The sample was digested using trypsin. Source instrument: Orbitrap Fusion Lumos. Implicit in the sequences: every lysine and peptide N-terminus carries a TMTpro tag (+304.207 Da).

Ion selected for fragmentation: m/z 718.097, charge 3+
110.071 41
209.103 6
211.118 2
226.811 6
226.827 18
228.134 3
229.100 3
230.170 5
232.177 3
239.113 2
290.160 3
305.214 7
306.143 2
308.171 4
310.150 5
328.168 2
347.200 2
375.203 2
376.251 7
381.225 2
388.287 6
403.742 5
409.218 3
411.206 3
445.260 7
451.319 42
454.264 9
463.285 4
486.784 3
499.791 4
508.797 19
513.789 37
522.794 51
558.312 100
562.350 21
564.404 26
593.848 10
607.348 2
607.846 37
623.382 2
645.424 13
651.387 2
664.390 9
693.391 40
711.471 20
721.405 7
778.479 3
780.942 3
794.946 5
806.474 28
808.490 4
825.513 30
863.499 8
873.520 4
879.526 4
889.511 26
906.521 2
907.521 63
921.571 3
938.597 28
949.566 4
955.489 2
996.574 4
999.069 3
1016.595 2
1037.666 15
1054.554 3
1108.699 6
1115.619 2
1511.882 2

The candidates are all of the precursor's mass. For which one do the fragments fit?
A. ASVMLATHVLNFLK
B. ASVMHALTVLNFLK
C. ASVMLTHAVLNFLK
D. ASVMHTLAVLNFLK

Answer: C (ASVMLTHAVLNFLK). Matched b and y ions: 17 for A, 16 for B, 21 for C and 18 for D.

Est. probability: 0.99
Fragment assignments:
imm. H 110.071
int. HA 209.103
int. TH-CO 211.118
int. LN 228.134
int. TH 239.113
intact tag 305.214
int. HAV 308.171
int. THA 310.150
int. LNF 375.203
b1 376.251
int. THAV 409.218
y1 451.319
b2 463.285
b7-H2O++ 513.789
b7++ 522.794
b8++ 558.312
b3 562.350
y2 564.404
b9++ 607.846
y8++ 623.382
b10++ 664.390
b4 693.391
y3 711.471
b11++ 721.405
a5 778.479
b12++ 794.946
b5 806.474
y4-NH3 808.490
y4 825.513
a6 879.526
b6-H2O 889.511
b6 907.521
y5-NH3 921.571
y5 938.597
y6 1037.666
y7 1108.699
b8 1115.619